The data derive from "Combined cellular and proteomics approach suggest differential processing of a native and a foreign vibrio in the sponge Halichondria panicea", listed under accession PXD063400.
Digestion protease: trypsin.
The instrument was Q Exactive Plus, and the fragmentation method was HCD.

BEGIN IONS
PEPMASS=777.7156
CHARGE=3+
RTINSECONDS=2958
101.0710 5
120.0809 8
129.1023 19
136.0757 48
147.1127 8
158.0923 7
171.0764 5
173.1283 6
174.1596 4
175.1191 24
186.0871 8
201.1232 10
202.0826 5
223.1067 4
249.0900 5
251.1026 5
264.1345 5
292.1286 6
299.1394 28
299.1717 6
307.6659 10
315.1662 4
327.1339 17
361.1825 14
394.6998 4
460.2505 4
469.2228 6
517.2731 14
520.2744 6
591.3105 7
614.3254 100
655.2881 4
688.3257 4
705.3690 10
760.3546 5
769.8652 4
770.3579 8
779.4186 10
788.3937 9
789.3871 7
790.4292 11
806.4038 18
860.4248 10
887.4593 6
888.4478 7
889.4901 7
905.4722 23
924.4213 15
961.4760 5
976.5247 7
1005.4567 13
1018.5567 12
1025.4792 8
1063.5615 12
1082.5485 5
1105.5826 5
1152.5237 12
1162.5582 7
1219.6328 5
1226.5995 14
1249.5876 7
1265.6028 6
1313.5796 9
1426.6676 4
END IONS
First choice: KDLYANTVLSGGSTM[+31.9898]FPGVADR [very likely]
Calculated monoisotopic mass: 2330.1213 Da; Share of listed intensity explained: 59%; Measured neutral mass: 2330.125 Da
Labelled peaks: y1 = 175.12 | y3 = 361.18 | y4 = 460.25 | y5 = 517.27 | y6 = 614.33 | y6(2+) = 307.67 | y8 = 924.42 | y9 = 1025.48 | y13 = 1313.58 | y14 = 1426.67 | b4 = 520.27 | b5 = 591.31 | b7 = 806.40 | b8 = 905.47 | b9 = 1018.56 | b10 = 1105.58 | b12 = 1219.63 | y1-17 = 158.09 | b6-17 = 688.33 | b7-18 = 788.39 | b7-18(2+) = 394.70 | b8-18 = 887.46 | b8-17 = 888.45 | int(TV-28) = 173.13 | int(AN) = 186.09 | int(TV) = 201.12 | int(SGG) = 202.08 | int(NTV) = 315.17 | Imm-F = 120.08 | Imm-Y = 136.08